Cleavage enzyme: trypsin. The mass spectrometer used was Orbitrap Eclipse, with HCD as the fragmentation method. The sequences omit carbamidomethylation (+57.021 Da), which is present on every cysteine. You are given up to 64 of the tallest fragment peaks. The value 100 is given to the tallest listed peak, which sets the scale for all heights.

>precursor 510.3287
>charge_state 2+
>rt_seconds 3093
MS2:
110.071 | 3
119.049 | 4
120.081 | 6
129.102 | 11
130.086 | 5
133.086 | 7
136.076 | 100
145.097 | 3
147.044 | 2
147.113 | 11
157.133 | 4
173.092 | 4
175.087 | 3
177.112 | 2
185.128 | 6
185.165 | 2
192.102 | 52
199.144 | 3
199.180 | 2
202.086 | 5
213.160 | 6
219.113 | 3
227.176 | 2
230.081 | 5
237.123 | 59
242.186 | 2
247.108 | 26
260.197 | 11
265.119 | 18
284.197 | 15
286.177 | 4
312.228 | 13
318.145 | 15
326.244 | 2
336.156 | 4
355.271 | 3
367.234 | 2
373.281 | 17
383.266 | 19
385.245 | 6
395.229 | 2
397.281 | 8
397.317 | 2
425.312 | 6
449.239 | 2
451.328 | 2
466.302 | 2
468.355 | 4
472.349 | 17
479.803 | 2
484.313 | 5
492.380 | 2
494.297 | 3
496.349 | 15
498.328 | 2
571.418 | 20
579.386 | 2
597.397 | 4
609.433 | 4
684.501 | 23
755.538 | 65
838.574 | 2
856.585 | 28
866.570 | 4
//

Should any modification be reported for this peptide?
No.

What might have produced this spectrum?
1) YTALVVLLK: almost certain

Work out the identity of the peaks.
129.10 y1-H2O; 130.09 y1-NH3; 136.08 imm. Y; 145.10 int(TA-CO); 147.11 y1; 157.13 int(AL-CO); 173.09 int(TA); 185.13 int(AL); 185.17 int(LV-CO); 199.14 int(VV); 199.18 int(LL-CO); 213.16 int(LV); 227.18 int(LL); 237.12 a2; 242.19 y2-H2O; 247.11 b2-H2O; 260.20 y2; 265.12 b2; 284.20 int(ALV); 286.18 int(TAL); 312.23 int(LVV); 318.15 b3-H2O; 326.24 int(VLL); 336.16 b3; 355.27 y3-H2O; 373.28 y3; 383.27 int(ALVV); 385.25 int(TALV); 425.31 int(LVVL); 449.24 b4; 472.35 y4; 571.42 y5; 684.50 y6; 755.54 y7; 838.57 y8-H2O; 856.59 y8

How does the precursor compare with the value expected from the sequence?
The calculated m/z comes out at 510.3286, for an error of +0.2 ppm.